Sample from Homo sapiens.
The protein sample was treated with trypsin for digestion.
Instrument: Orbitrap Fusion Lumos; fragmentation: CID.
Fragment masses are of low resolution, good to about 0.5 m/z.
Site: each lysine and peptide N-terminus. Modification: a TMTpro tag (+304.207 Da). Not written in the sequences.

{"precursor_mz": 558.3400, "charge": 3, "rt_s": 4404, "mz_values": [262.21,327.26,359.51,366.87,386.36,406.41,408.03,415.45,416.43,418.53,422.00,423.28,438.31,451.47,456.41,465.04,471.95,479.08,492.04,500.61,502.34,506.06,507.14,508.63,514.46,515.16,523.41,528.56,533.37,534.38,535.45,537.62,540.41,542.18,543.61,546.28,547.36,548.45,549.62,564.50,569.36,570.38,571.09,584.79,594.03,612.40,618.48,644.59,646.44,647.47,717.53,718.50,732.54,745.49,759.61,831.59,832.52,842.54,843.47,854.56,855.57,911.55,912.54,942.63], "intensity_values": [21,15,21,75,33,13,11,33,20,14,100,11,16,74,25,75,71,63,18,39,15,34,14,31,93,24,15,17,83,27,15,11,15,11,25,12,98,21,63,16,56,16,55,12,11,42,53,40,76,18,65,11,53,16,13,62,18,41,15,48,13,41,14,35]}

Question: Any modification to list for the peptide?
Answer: No, there is none to report.

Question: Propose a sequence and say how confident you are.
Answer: SLLVNPVLFPNR (99%)

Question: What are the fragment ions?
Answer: 386.36 = y3; 422.00 = y7++; 465.04 = b6++; 479.08 = y8++; 514.46 = b7++; 528.56 = y9++; 533.37 = y4; 534.38 = y4 13C; 571.09 = b8++; 584.79 = y10++; 618.48 = b3; 644.59 = b9++; 646.44 = y5; 647.47 = y5 13C; 717.53 = b4; 718.50 = b4 13C; 745.49 = y6; 831.59 = b5; 832.52 = b5 13C; 842.54 = y7; 843.47 = y7 13C